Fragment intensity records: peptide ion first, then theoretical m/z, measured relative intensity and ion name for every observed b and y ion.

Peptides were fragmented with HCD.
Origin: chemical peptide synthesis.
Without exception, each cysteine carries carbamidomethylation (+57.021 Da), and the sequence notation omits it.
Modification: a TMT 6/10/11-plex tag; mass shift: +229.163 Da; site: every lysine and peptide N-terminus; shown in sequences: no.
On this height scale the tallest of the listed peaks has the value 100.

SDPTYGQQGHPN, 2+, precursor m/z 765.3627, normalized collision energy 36
432.229/100 = b2
1163.553/89 = b9
230.114/64 = y2
978.473/52 = b7
1106.532/47 = b8
793.393/37 = b5
630.330/35 = b4
850.414/28 = b6
1098.496/21 = y10
650.810/17 = b10^2
1300.612/13 = b10
317.202/10 = b1
133.061/4 = y1
367.172/4 = y3
424.194/4 = y4
529.282/3 = b3
552.253/3 = y5

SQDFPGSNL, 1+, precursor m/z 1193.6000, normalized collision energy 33
560.288/100 = b3
707.356/41 = b4
487.251/13 = y5
445.261/9 = b2
317.202/7 = b1
1062.505/6 = b8
804.409/5 = b5
861.430/5 = b6
948.462/4 = b7
634.320/3 = y6

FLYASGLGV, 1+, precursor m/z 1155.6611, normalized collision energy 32
653.386/100 = b3
490.323/95 = b2
377.239/73 = b1
724.423/72 = b4
868.477/58 = b6
811.455/41 = b5
981.561/33 = b7
1038.582/15 = b8
432.245/2 = y5
175.108/1 = y2
288.192/1 = y3
503.282/1 = y6
779.430/1 = y8

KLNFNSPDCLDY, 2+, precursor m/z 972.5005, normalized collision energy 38
687.893/100 = b8^2
581.853/70 = b6^2
587.428/42 = b1
1075.666/37 = b5
814.555/25 = b3
767.908/24 = b9^2
1162.698/19 = b6
881.964/15 = b11^2
700.512/12 = b2
961.624/11 = b4
182.081/7 = y1
782.303/7 = y6
297.108/6 = y2
1374.778/6 = b8
630.379/3 = b7^2
570.223/2 = y4
824.450/2 = b10^2
869.335/2 = y7
410.192/1 = y3

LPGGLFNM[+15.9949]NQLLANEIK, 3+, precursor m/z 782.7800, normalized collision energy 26
803.482/100 = y5
732.445/82 = y4
376.276/73 = y1
916.567/64 = y6
343.254/55 = b1
489.360/55 = y2
814.502/36 = b6
1029.651/27 = y7
618.402/18 = y3
667.434/18 = b5
928.545/18 = b7
1075.581/9 = b8
1317.682/9 = b10
1430.766/9 = b11

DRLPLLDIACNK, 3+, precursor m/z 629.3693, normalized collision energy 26
526.819/100 = b7^2
618.879/41 = b9^2
834.471/33 = y5
583.361/31 = b8^2
650.349/30 = y3
721.386/26 = y4
490.319/15 = y2
698.895/12 = b10^2
325.678/10 = y3^2
376.276/9 = y1
469.305/9 = b6^2
755.916/6 = b11^2
949.497/5 = y6
361.197/4 = y4^2
614.382/4 = b3
771.455/4 = y11^2
1052.630/4 = b7
1236.751/4 = b9
937.603/3 = b6
1165.714/3 = b8
251.153/2 = b2^2
307.695/2 = b3^2
345.197/2 = b1
412.763/2 = b5^2
417.739/2 = y5^2
636.863/2 = y9^2

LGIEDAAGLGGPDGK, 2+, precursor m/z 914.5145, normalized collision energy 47
400.276/100 = b2
433.297/89 = y2
343.254/64 = b1
757.429/58 = b5
513.360/22 = b3
376.276/19 = y1
642.402/15 = b4
828.466/15 = b6
645.377/10 = y4
759.420/10 = y6
956.525/9 = b8
702.398/8 = y5
899.504/8 = b7
548.324/4 = y3
872.504/2 = y7
929.525/2 = y8
1000.562/1 = y9

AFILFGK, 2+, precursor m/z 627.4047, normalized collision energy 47
448.276/100 = b2
301.207/84 = b1
561.360/53 = b3
433.297/32 = y2
580.366/31 = y3
674.444/20 = b4
693.450/18 = y4
376.276/14 = y1
806.534/5 = y5
821.512/3 = b5
953.602/2 = y6
878.534/1 = b6

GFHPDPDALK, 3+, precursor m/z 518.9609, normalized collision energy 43
434.260/100 = b2
376.276/62 = y1
571.319/54 = b3
560.397/41 = y3
287.192/33 = b1
489.360/27 = y2
392.203/26 = b5^2
675.424/23 = y4
772.477/23 = y5
286.163/14 = b3^2
386.742/5 = y5^2
783.399/5 = b5
498.243/3 = b7^2
887.504/2 = y6
334.690/1 = b4^2
984.556/1 = y7

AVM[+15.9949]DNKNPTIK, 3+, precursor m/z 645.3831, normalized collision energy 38
636.906/100 = y7^2
687.460/73 = y4
376.276/67 = y1
301.207/41 = b1
400.276/23 = b2
489.360/22 = y2
662.338/15 = b4
801.503/15 = y5
590.407/11 = y3
579.884/10 = y6^2
694.419/9 = y8^2
567.323/8 = b6^2
779.937/6 = b10^2
344.234/4 = y4^2
547.311/2 = b3
767.937/2 = y9^2
776.381/2 = b5
1558.866/2 = b10

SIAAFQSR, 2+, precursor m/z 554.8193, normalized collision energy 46
501.323/100 = b3
572.361/93 = b4
175.119/59 = y1
317.202/46 = b1
430.286/46 = b2
679.352/16 = y6
719.429/12 = b5
262.151/11 = y2
537.278/7 = y4
608.315/7 = y5
792.436/7 = y7
390.210/6 = y3
847.488/2 = b6

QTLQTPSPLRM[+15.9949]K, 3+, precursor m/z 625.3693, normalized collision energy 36
700.419/100 = b4
801.467/97 = b5
358.229/93 = b1
572.361/76 = b3
676.398/62 = b10^2
376.276/55 = y1
459.276/38 = b2
985.552/34 = b7
758.940/28 = y11^2
537.321/17 = y7^2
1195.688/14 = b9
523.311/10 = y2
587.844/7 = y8^2
651.874/7 = y9^2
708.416/7 = y10^2
749.916/7 = b11^2
1073.634/7 = y7
1082.604/3 = b8